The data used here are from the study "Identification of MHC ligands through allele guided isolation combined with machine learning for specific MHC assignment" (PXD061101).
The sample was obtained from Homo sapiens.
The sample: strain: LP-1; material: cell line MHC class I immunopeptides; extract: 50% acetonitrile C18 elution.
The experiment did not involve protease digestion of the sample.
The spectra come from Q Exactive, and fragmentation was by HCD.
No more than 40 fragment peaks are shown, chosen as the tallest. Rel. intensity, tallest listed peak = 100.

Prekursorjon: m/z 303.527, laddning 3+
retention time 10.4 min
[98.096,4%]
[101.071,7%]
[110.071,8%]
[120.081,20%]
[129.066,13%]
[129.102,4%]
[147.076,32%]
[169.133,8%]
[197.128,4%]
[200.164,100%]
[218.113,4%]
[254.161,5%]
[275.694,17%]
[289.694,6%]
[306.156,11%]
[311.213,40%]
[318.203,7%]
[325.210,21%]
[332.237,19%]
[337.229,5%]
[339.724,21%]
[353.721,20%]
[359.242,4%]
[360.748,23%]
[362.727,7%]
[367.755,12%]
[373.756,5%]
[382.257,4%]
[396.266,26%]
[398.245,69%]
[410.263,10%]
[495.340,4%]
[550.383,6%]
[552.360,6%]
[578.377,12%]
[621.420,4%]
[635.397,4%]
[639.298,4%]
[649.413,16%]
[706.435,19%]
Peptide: PRKPVAGAL - 75%
Measured neutral mass: 907.559 Da
Interpreted peaks: b(2) +PR at 254.161; b(3) +K at 382.257; b(5) +PV at 578.377; b(5)^2 at 289.694; b(6) +A at 649.413; b(6)^2 at 325.210; b(7) +G at 706.435; b(7)^2 at 353.721; a(5) at 550.383; a(6) at 621.420